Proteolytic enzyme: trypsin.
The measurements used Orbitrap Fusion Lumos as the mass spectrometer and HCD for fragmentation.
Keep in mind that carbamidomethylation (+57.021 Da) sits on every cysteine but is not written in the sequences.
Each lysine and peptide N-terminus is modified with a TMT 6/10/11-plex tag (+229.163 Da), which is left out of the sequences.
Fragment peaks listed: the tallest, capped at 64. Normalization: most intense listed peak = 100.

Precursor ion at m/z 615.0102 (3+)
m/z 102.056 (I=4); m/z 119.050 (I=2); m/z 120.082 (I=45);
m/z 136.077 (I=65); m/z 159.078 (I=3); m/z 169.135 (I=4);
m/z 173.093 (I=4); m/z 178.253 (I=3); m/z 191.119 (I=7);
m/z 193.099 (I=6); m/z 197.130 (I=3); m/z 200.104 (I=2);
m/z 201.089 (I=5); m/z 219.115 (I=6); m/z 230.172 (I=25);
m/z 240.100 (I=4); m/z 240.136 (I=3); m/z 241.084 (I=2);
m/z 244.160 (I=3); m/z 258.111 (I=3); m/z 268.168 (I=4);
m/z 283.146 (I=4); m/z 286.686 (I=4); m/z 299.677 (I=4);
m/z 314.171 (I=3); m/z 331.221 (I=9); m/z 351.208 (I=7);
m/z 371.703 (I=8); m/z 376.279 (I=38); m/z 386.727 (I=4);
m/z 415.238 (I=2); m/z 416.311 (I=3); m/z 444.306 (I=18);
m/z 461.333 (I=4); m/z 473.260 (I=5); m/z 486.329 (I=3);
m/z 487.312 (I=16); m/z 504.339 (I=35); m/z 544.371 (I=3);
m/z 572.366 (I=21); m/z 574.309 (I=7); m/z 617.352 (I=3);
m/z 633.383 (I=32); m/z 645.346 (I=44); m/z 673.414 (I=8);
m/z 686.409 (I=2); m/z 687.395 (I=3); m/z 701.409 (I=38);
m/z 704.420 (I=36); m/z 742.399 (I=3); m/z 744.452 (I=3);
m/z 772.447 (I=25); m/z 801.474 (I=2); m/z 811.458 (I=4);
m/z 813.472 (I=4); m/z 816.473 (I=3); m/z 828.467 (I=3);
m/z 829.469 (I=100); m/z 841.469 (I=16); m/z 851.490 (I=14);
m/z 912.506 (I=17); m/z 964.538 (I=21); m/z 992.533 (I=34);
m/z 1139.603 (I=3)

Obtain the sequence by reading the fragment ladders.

From precursor m/z 615.0102 and charge 3+, the neutral mass comes to 1842.009 Da.

The y series goes from the C-terminus, and its starting value is water plus a proton (19.018):
y1 376.279: +357.261 = K(+229.16)
y2 504.339: +128.060 = Q
y3 633.383: +129.044 = E
y4 704.420: +71.037 = A
y5 851.490: +147.070 = F
MH+ exceeds the last y ion by 991.53, corresponding to an open gap

b ladder from the N-terminus, baseline proton = 1.007:
b1 331.221: +330.214 = T with the terminal +229.16
b2 444.306: +113.085 = L/I
b3 572.366: +128.060 = Q
b4 701.409: +129.043 = E
b5 772.447: +71.038 = A
b6 829.469: +57.022 = G
b7 992.533: +163.064 = Y
b8 1139.603: +147.070 = F

Answer: the peptide is TIQEAGYFAEQK, with calculated mass 1841.993 Da. Telling L from I takes more than these masses.

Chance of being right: 99%
Fragment matches:
* 829.469 = b6
* 136.077 = imm. Y
* 120.082 = imm. F
* 376.279 = y1
* 701.409 = b4
* 704.420 = y4
* 504.339 = y2
* 992.533 = b7
* 633.383 = y3
* 230.172 = intact tag
* 772.447 = b5
* 572.366 = b3
* 964.538 = a7
* 444.306 = b2
* 487.312 = y2-NH3
* 851.490 = y5
* 331.221 = b1
* 673.414 = a4
* 191.119 = int. FA-CO
* 219.115 = int. FA
* 201.089 = int. EA
* 811.458 = b6-H2O
* 240.100 = int. QE-H2O
* 173.093 = int. EA-CO
* 102.056 = imm. E
* 744.452 = a5
* 1139.603 = b8
* 486.329 = y2-H2O
* 544.371 = a3
* 416.311 = a2
* 258.111 = int. QE
* 687.395 = y4-NH3
* 244.160 = y2-NH3++
* 686.409 = y4-H2O
* 801.474 = a6